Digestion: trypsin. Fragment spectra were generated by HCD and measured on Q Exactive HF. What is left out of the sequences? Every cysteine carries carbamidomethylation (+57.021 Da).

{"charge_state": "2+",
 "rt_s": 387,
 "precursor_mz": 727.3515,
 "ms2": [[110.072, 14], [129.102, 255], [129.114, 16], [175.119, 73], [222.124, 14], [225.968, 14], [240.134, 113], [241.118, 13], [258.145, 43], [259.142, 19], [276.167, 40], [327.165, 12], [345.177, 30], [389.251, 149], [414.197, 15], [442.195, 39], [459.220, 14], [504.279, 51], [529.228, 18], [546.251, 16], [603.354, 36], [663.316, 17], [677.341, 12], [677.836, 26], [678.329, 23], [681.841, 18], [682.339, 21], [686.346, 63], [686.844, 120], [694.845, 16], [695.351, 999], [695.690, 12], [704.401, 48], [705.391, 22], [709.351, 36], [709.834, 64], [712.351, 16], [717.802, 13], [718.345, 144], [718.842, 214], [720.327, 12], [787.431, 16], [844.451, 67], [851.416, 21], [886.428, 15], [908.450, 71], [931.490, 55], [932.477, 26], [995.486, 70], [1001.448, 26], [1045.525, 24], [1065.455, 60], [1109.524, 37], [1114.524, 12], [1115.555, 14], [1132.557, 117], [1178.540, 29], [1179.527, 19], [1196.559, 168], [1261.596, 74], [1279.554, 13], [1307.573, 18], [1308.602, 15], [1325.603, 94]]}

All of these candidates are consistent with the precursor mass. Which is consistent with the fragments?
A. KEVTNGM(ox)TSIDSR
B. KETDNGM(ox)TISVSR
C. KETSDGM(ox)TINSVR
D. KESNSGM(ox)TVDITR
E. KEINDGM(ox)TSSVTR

D - KESNSGM(ox)TVDITR. Matches among the b and y ions: 6 for A, 5 for B, 5 for C, 17 for D and 7 for E.

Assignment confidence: firm
Peak labels:
prec-CH4SO++ 695.351
prec-NH3++ 718.842
y(11) 1196.559
y(3) 389.251
prec-H2O++ 718.345
y(11)-CH4SO 1132.557
b(2)-H2O 240.134
y(12) 1325.603
y(12)-CH4SO 1261.596
y(1) 175.119
y(8) 908.450
y(9) 995.486
y(8)-CH4SO 844.451
b(10) 1065.455
y(9)-CH4SO 931.490
y(4) 504.279
y(6) 704.401
b(2) 258.145
y(2) 276.167
b(4)-NH3 442.195
y(10) 1109.524
y(5) 603.354
b(3) 345.177
b(11) 1178.540
b(10)-CH4SO 1001.448
y(10)-CH4SO 1045.525
y(2)-NH3 259.142
y(11)-NH3 1179.527
b(5)-NH3 529.228
y(7)-CH4SO 787.431
b(5) 546.251
Imm-R 129.114
b(9)-CH4SO 886.428
b(4) 459.220
b(2)-NH3 241.118
b(3)-H2O 327.165